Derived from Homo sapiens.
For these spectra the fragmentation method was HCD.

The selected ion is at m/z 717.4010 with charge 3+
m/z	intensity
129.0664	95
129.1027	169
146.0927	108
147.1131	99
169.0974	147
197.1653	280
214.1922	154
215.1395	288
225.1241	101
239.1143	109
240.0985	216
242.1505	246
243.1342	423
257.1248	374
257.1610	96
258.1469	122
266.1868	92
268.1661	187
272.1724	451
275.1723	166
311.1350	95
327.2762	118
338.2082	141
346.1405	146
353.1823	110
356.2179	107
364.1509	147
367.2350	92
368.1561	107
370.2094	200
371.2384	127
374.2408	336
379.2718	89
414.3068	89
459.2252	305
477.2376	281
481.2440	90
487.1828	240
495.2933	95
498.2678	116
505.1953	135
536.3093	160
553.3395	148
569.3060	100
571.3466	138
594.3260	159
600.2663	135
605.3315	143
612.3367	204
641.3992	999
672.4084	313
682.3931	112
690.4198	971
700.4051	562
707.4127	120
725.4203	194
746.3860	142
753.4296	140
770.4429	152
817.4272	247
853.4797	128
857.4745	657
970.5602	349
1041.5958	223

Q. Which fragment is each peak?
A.
m/z 147.1131: y1 +K
m/z 275.1723: y2 +Q
m/z 374.2408: y3 +V
m/z 641.3992: y6 +PAV
m/z 770.4429: y7 +E
m/z 857.4745: y8 +S
m/z 970.5602: y9 +L
m/z 1041.5958: y10 +A
m/z 243.1342: b2 +EL
m/z 356.2179: b3 +I
m/z 612.3367: b5 +QQ
m/z 725.4203: b6 +L
m/z 853.4797: b7 +Q
m/z 129.1027: y1-H2O
m/z 257.1610: y2-H2O
m/z 258.1469: y2-NH3
m/z 225.1241: b2-H2O
m/z 338.2082: b3-H2O
m/z 594.3260: b5-H2O
m/z 707.4127: b6-H2O
m/z 215.1395: a2
m/z 268.1661: internal-PAV
m/z 367.2350: internal-PAVV
m/z 370.2094: internal-IQQ
m/z 495.2933: internal-PAVVQ
m/z 498.2678: internal-QQLQ

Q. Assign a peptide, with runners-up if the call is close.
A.
1. ELIQQLQQQALSEPAVVQK 0.99

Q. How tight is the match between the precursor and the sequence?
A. Taking 717.3987 as the calculated m/z, the error equals +3.2 ppm.

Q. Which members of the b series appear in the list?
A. b2, b3, b5, b6 and b7.

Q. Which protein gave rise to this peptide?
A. Large ribosomal subunit protein bL28m (MRPL28, Q13084), residues 233 to 251.

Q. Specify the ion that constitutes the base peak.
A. What appears at m/z 641.3992 is y6, namely the last 6 residues (PAVVQK), charge 1+.